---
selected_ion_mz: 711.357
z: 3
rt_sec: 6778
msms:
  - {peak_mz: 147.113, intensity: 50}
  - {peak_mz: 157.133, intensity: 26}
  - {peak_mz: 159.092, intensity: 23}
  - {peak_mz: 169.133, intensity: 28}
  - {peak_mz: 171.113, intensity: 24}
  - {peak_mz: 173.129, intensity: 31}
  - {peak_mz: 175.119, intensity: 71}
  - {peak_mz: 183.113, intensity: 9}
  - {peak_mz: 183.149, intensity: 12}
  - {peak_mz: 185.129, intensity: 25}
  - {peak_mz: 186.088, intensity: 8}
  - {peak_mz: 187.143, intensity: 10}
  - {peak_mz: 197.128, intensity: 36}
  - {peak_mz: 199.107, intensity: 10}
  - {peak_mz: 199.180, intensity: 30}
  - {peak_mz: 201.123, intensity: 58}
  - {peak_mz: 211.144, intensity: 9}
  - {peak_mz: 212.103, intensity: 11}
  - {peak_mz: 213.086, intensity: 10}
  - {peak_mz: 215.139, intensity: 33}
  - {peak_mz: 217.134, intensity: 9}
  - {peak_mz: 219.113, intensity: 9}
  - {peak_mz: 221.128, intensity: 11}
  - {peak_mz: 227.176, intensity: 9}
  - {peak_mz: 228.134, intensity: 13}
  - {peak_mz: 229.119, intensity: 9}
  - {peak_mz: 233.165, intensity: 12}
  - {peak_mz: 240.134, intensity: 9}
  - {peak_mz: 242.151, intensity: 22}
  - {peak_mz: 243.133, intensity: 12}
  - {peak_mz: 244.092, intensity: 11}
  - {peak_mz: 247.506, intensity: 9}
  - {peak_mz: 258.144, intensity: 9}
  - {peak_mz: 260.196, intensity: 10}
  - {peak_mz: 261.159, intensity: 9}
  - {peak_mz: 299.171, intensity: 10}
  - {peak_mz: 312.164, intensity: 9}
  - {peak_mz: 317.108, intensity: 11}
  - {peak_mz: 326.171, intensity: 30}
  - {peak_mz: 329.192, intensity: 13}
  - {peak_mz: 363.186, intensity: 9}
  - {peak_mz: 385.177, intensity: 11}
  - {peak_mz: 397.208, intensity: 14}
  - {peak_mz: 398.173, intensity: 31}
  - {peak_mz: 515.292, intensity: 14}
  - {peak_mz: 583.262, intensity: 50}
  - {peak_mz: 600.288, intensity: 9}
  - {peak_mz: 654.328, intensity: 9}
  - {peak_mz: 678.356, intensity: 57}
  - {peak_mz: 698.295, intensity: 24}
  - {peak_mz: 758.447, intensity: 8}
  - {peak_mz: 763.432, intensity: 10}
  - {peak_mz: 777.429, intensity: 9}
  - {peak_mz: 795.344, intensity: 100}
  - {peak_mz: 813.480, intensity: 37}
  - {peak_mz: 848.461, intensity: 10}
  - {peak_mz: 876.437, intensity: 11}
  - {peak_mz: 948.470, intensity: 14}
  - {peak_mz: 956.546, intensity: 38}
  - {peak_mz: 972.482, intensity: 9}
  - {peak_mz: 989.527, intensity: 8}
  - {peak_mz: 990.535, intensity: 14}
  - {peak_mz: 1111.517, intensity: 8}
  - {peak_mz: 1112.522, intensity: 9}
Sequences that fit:
1) SLDKFIEDYLLPDTC(cam)FR (90%)
Formula: C97H146N22O30S
Explained intensity: 34%
Protein: 2'-5'-oligoadenylate synthase 1 (OAS1, P00973)
Neutral mass: 2131.049 Da
Marked peaks:
y6	795.344
y1	175.119
b2	201.123
y4	583.262
a2	173.129
y6++	398.173
int(LPD)	326.171
y5	698.295
b8	948.470
b9 iso1	1112.522
b2-H2O	183.113
b9	1111.517

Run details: The biological material was derived from Homo sapiens. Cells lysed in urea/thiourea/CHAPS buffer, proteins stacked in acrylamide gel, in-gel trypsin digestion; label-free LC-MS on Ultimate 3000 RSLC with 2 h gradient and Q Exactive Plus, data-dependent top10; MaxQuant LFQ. Sample details: strain: SW1710; material: cultured cells; genotype: HDAC5 overexpression (lentiviral); health: urothelial carcinoma; medium: DMEM GlutaMAX with 10% fetal calf serum. Digestion of the proteins employed trypsin. The technique used to fragment the peptides was HCD.